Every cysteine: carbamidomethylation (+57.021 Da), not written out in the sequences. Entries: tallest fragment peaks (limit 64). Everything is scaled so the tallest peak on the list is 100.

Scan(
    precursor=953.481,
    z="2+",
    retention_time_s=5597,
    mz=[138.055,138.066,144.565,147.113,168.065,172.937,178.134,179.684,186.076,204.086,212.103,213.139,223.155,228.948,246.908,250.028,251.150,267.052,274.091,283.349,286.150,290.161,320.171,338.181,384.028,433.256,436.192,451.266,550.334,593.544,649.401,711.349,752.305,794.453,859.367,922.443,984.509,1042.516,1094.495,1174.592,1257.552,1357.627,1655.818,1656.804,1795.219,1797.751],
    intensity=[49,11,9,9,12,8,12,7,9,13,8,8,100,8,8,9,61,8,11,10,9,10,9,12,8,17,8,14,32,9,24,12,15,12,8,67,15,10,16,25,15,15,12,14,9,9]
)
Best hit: HISLVVYGDPNGFSAMAK
Match confidence: high
Modifications: none
Formula: C86H132N22O25S
Backbone bonds with an ion: 9 of 17
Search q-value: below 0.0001
Protein match: Alpha-aminoadipic semialdehyde synthase, mitochondrial (aass, A0A8C4F600)
Residues: 891-908
Protein's organism: Dicentrarchus labrax
Precursor neutral mass: 1904.947 Da
Fragment annotation:
* 147.113 = y(1)
* 711.349 = y(7)
* 922.443 = y(9)
* 1094.495 = y(11)
* 1257.552 = y(12)
* 1655.818 = y(16)
* 251.150 = b(2)
* 338.181 = b(3)
* 451.266 = b(4)
* 550.334 = b(5)
* 649.401 = b(6)
* 984.509 = b(9)
* 320.171 = b(3)-H2O
* 433.256 = b(4)-H2O
* 794.453 = b(7)-H2O
* 223.155 = a(2)
* 212.103 = internal PN

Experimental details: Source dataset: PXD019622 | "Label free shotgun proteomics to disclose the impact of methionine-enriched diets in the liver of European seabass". The specimen is from Dicentrarchus labrax. Conditions of this sample: material: liver; time: 85 days of feeding. The proteins were cleaved with trypsin. The mass spectrometer was Q Exactive.